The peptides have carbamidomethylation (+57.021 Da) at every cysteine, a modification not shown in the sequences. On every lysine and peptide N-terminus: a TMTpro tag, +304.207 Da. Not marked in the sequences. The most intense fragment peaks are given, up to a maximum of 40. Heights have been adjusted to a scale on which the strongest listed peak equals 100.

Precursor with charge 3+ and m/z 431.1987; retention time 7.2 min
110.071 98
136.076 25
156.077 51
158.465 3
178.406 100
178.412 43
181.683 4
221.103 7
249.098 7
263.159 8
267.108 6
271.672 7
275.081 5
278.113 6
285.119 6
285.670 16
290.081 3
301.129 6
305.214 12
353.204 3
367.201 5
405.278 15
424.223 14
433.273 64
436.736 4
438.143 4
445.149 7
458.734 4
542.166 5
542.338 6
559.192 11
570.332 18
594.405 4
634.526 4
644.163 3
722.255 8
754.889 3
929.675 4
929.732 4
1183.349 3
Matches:
* QHYNCEH, confident, 99%
PTMs: only the fixed ones | Theoretical neutral mass: 1290.5736 Da | Precursor mass error: +0.5 ppm | Backbone bonds with an ion: 6 of 6 | Organism: Homo sapiens | Measured neutral mass: 1290.574 Da | Specificity: one end was not made by the enzyme
Labelled peaks: 110.071 = immonium H; 136.076 = immonium Y; 156.077 = y1; 267.108 = y2-H2O; 275.081 = int(NC); 278.113 = int(YN); 285.119 = y2; 285.670 = b2 2+; 290.081 = int(CE); 301.129 = int(HY); 305.214 = whole tag; 367.201 = b3 2+; 405.278 = a1; 424.223 = b4 2+; 433.273 = b1; 438.143 = int(YNC); 445.149 = y3; 542.166 = y4-NH3; 542.338 = a2; 559.192 = y4; 570.332 = b2; 722.255 = y5

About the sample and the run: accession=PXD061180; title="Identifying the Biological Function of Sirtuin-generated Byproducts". Sample species: Homo sapiens. The sample: strain: HCT116; material: cell lysate; extract: soluble fraction after 48-58 °C heat gradient; multiplexed treatments: water control, O-acetyl-ADP-ribose, ADP-ribose, nicotinamide, NAD, AMP (1 mM each). The digesting enzyme was trypsin. Tandem mass spectra were obtained on Orbitrap Fusion Lumos by means of HCD fragmentation.